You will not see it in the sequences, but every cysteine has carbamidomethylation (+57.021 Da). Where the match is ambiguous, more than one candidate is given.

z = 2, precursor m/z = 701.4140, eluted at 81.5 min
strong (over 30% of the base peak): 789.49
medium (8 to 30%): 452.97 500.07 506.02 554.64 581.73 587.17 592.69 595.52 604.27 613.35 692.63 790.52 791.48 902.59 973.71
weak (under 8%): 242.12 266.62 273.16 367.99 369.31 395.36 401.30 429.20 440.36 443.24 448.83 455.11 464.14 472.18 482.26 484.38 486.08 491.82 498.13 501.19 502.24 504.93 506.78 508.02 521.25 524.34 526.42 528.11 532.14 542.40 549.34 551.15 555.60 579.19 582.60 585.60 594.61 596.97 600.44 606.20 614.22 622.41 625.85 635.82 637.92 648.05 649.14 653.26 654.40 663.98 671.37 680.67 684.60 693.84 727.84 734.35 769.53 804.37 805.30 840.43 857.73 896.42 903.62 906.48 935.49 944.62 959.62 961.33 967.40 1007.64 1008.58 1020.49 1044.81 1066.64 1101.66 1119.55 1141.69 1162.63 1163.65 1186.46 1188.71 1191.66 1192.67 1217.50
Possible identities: {"AAASGAAIPPLIPPR": "very strong"}
Mods: none | Precursor error: -0.4 ppm | Explained intensity: 35% | Backbone bonds with an ion: 7 of 14 | Protein match: Insulin receptor substrate 4 (IRS4, O14654) | Protein positions: 131-145 | Protein's organism: Homo sapiens | Observed mass: 1400.813 Da | Cleavage: one end was not made by the enzyme | Order not fixed by the main ion series: G5-A6, P13-R15
Explained peaks: 789.49 [y7], 790.52 [y7 isotope], 500.07 [b7], 595.52 [y5], 973.71 [y9], 613.35 [b8], 902.59 [y8], 903.62 [y8 isotope], 369.31 [y3], 429.20 [b6], 1101.66 [y11], 614.22 [b8 isotope], 501.19 [b7 isotope], 1188.71 [y12], 273.16 [a4], 401.30 [a6]

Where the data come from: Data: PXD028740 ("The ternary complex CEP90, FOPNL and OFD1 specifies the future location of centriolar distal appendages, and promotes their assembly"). Species of origin: Homo sapiens. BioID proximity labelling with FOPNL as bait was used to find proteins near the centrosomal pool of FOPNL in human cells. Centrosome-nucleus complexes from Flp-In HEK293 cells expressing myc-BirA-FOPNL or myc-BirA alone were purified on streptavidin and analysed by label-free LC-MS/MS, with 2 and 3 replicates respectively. Proteins were digested with trypsin. Acquired on Orbitrap Fusion with CID. Low-resolution MS/MS; allow 0.5 m/z on fragment masses.